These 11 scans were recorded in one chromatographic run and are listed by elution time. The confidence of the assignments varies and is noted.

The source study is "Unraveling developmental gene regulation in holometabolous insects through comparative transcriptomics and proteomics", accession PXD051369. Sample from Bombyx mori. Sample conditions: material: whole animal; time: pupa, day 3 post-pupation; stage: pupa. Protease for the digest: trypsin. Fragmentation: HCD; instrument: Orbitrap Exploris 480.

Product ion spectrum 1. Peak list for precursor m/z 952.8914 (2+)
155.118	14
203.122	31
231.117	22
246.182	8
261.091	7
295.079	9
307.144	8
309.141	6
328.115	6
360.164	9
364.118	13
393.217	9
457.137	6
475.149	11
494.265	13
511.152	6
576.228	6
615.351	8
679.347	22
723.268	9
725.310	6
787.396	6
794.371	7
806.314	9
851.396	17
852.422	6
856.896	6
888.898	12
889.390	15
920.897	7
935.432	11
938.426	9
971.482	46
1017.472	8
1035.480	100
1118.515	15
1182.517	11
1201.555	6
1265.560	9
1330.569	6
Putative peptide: VMESEMM(diox)PSGDGQTM(ox)VK
Assignment confidence: weak, 50%
Other contenders: VMESEM(diox)MPSGDGQTM(ox)VK [weak, 40%]
Positional isomers that this scan does not fully resolve.
Interpreted peaks for the leading candidate:
a2 203.122
b2 231.117
y2 246.182
int(ME) 261.091
int(MM(diox)) 295.079
b3 360.164
y3 393.217
y4 494.265
int(SEMM(diox)) 511.152
y6-CH4SO 615.351
y6 679.347
y8-CH4SO 787.396
y7 794.371
y8 851.396
precursor-CH4SO²⁺ 920.897
y9 938.426
y10-CH4SO 971.482
y10-H2O 1017.472
y10 1035.480
y12-CH4SO 1265.560

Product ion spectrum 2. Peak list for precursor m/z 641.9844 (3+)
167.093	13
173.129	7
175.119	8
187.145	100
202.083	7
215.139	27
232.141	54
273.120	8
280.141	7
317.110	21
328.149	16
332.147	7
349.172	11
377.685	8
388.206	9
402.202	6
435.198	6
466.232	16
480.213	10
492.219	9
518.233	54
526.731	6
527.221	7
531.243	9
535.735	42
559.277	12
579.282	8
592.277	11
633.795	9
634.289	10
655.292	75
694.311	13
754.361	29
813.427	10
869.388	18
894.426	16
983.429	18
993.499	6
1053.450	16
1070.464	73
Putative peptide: LNH(cam)HPFQVSIDVMSDK
Assignment confidence: very weak, 20%
Other contenders: LNHH(cam)PFQVSIDVMSDK [very weak, 15%]; another sequence or form [moderate, 65%]
Positional isomers that this scan does not fully resolve.
Interpreted peaks for the leading candidate:
b4²⁺ 280.141
y3-NH3 332.147
y3 349.172
b6²⁺ 402.202
b7²⁺ 466.232
y4 480.213
b4 559.277
y5 579.282
y6 694.311
y8 894.426
y9 993.499

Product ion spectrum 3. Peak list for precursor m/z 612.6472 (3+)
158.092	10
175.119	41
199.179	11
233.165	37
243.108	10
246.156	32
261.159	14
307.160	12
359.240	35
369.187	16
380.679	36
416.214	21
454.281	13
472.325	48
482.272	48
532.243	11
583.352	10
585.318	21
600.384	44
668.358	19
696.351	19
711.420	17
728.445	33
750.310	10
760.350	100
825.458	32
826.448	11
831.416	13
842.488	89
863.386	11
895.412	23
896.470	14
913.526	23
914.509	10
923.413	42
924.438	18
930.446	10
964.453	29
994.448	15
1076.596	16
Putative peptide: (+26)-RGEIMM(ox)YANQQLLAR
Assignment confidence: moderate, 65%
Other contenders: (+26)-RGEIM(ox)MYANQQLLAR [very weak, 20%]; another sequence or form [very weak, 15%]
Positional isomers that this scan does not fully resolve.
Interpreted peaks for the leading candidate:
y1-NH3 158.092
y1 175.119
int(NQ) 243.108
y2 246.156
b5²⁺ 307.160
y3 359.240
b3 369.187
b6²⁺ 380.679
a4 454.281
y4 472.325
b4 482.272
y5-NH3 583.352
y5 600.384
b6-CH4SO 696.351
y6-NH3 711.420
y6 728.445
b6 760.350
y7-NH3 825.458
b14²⁺ 831.416
y7 842.488
y8 913.526
b7 923.413
b8 994.448
y9 1076.596

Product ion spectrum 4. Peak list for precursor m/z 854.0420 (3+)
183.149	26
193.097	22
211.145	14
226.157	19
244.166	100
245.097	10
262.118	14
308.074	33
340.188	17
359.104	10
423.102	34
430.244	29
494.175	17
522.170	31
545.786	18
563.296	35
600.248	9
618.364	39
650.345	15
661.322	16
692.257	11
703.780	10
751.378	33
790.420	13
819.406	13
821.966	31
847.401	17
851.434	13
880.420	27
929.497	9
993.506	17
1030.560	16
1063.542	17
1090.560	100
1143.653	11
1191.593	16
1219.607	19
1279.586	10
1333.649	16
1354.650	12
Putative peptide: M(ox)C(cam)DVKPMMW(diox)NEPLETGYWPK
Assignment confidence: very weak, 35%
Other contenders: M(ox)C(cam)DVKPM(diox)MWNEPLETGYWPK [very weak, 25%]; M(ox)C(cam)DVKPMM(diox)WNEPLETGYWPK [very weak, 25%]
Positional isomers that this scan does not fully resolve.
Interpreted peaks for the leading candidate:
int(PL-CO) 183.149
int(PL) 211.145
y2-H2O 226.157
y2 244.166
b2 308.074
int(EPL) 340.188
b3-CH4SO 359.104
b3 423.102
y3 430.244
a4 494.175
b4 522.170
y9²⁺ 545.786
int(PLETGY) 661.322
int(PMMW(diox)N) 692.257
y6 751.378
y7 880.420
y8 993.506
y9 1090.560
y10 1219.607
y11 1333.649

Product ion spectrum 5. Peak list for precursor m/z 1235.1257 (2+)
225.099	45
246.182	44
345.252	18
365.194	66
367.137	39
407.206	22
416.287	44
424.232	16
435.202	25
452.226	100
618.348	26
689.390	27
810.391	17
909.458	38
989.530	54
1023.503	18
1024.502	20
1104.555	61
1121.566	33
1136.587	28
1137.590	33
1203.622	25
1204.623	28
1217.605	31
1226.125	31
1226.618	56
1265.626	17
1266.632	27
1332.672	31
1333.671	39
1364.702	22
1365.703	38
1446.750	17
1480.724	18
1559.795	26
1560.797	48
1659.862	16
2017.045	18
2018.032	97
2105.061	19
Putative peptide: unassigned

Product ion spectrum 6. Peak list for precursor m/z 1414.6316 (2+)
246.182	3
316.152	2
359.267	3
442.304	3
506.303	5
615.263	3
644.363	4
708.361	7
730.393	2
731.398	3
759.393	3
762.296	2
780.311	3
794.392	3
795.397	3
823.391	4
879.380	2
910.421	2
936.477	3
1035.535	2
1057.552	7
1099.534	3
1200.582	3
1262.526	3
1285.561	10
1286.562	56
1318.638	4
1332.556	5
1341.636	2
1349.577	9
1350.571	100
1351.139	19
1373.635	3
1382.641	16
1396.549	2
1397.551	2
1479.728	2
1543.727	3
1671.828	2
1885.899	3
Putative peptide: TVDTSEMVM(diox)MKDDLTYLDSDM(ox)LVK
Assignment confidence: very weak, 15%
Other contenders: TVDTSEM(diox)VMMKDDLTYLDSDM(ox)LVK [very weak, 15%]; TVDTSEMVMM(diox)KDDLTYLDSDM(ox)LVK [very weak, 10%]; another sequence or form [weak, 60%]
Positional isomers that this scan does not fully resolve.
Interpreted peaks for the leading candidate:
y2 246.182
b3 316.152
y3 359.267
y4-CH4SO 442.304
y4 506.303
b6-H2O 615.263
y6-CH4SO 644.363
y6 708.361
y7-CH4SO 759.393
y7 823.391
y8 936.477
y9-CH4SO 1035.535
y9 1099.534
y10 1200.582
b11 1285.561
precursor-CH4SO²⁺ 1382.641
y13-CH4SO 1479.728
y13 1543.727
y14 1671.828

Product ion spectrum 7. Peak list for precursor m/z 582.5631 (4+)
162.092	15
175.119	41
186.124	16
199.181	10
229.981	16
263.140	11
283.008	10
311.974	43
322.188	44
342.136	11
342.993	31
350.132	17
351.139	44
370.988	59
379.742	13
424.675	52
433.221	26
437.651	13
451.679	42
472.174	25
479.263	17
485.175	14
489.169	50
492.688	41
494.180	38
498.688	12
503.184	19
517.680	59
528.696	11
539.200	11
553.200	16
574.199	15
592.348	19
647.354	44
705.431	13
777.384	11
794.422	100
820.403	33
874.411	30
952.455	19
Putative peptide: LLDHILQPTM(ox)FEDIK(cam)EIAK
Assignment confidence: very weak, 30%
Other contenders: another sequence or form [moderate, 70%]
Interpreted peaks:
a2 199.181
y6²⁺ 379.742
b4 479.263
b5 592.348
b6 705.431

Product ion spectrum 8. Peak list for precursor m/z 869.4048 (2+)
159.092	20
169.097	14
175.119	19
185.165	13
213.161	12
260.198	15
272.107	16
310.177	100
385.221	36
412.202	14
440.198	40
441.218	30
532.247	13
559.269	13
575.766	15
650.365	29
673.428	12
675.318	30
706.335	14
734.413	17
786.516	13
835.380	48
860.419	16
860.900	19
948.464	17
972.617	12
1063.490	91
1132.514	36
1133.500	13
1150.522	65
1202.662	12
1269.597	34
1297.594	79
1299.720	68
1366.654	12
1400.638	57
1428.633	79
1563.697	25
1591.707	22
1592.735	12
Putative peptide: not identified

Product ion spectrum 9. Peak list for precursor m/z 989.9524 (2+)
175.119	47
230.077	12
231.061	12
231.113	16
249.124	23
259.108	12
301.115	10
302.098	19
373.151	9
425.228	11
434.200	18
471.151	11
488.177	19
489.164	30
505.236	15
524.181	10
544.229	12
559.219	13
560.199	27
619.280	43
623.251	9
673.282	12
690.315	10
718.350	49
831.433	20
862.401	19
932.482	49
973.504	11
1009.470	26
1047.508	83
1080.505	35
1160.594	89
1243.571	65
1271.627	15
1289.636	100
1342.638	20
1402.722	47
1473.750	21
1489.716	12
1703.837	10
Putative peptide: IN(deam)GGM(ox)FVYAFTAAC(cam)FHR
Assignment confidence: strong, 90%
Interpreted peaks:
y1 175.119
int(N(deam)GG) 230.077
y8²⁺ 505.236
y4 619.280
y5 690.315
y7 862.401
y8 1009.470
y9 1080.505
y10 1243.571
y11 1342.638
y12 1489.716

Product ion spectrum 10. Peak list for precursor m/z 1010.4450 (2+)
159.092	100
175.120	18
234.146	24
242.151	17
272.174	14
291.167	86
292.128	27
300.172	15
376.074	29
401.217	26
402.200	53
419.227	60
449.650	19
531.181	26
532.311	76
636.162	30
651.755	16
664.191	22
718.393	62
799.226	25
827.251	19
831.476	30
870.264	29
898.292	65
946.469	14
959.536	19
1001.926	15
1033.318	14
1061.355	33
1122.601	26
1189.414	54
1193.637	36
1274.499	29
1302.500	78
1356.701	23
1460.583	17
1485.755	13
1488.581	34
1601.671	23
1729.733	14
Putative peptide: MNC(cam)M(ox)E(-h2o)YAYQLWLQGSK
Assignment confidence: very weak, 30%
Other contenders: M(ox)NC(cam)ME(-h2o)YAYQLWLQGSK [very weak, 15%]; another sequence or form [weak, 55%]
Positional isomers that this scan does not fully resolve.
Interpreted peaks for the leading candidate:
immonium W 159.092
y2 234.146
int(QL) 242.151
y3 291.167
int(YQ) 292.128
int(LW) 300.172
y4-H2O 401.217
y4-NH3 402.200
y4 419.227
y5 532.311
b5 664.191
y6 718.393
b6 827.251
y7 831.476
b7 898.292
y8 959.536
precursor-NH3²⁺ 1001.926
b8 1061.355
y9 1122.601
b9 1189.414
y10 1193.637
a10 1274.499
b10 1302.500
y11 1356.701
a11 1460.583
b11 1488.581
b12 1601.671
b13 1729.733

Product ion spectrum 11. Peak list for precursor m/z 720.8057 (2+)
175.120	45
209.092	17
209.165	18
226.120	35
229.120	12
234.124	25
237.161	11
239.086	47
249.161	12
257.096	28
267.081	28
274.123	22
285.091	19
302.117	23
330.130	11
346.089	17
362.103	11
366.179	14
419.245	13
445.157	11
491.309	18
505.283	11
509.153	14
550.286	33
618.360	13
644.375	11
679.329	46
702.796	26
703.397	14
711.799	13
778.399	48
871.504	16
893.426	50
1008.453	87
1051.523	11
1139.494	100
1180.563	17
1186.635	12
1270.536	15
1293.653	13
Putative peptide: (ac)-QMMDDVEMMIR
Assignment confidence: strong, 85%
Other contenders: another sequence or form [very weak, 15%]
Interpreted peaks:
y1 175.120
int(VE) 229.120
a2 274.123
b2-NH3 285.091
b2 302.117
int(DDV) 330.130
int(MDD) 362.103
y3 419.245
y4 550.286
y5 679.329
precursor-H2O²⁺ 711.799
y6 778.399
y7 893.426
y8 1008.453
y9 1139.494
y10 1270.536